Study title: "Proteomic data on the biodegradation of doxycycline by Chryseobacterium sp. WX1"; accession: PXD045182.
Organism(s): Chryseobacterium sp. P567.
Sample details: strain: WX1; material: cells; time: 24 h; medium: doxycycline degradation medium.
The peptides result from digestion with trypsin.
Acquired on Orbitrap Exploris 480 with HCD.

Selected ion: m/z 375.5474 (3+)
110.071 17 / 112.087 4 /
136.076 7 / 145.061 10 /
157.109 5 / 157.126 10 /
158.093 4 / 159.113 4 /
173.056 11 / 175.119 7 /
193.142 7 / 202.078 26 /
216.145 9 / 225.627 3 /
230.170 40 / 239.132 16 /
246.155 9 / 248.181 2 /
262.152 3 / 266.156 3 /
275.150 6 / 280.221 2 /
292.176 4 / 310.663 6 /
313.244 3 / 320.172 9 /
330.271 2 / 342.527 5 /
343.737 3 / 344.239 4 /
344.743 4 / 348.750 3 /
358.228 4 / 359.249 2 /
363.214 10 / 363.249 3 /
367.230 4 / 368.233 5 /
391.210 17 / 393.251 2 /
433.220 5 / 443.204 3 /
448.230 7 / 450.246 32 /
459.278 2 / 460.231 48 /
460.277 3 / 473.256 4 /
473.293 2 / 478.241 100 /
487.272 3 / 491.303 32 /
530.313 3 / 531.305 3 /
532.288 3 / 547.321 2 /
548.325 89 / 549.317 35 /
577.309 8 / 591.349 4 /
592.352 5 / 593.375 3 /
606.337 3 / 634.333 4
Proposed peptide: RYASVGDK(tmt)
Reliability: fairly confident, 95%
Modified residues: a TMT 6/10/11-plex tag on K8 | Intensity explained: 69% | Bond coverage: 5 of 7 | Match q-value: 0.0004 | Stretches of unproven order: R1-Y2, D7-K8
What each peak is: {"immonium R-NH3": 112.087, "immonium Y": 136.076, "int(GD-CO)": 145.061, "int(GD)": 173.056, "tag ion": 230.170, "y2++": 246.155, "y3-NH3++": 266.156, "a2+": 292.176, "b2+": 320.172, "y1-NH3+": 359.249, "a3+": 363.214, "b3+": 391.210, "a4+": 450.246, "b4-H2O+": 460.231, "y2-H2O+": 473.293, "b4+": 478.241, "y2+": 491.303, "y3-H2O+": 530.313, "y3+": 548.325, "a5+": 549.317, "b5+": 577.309, "a6+": 606.337, "b6+": 634.333}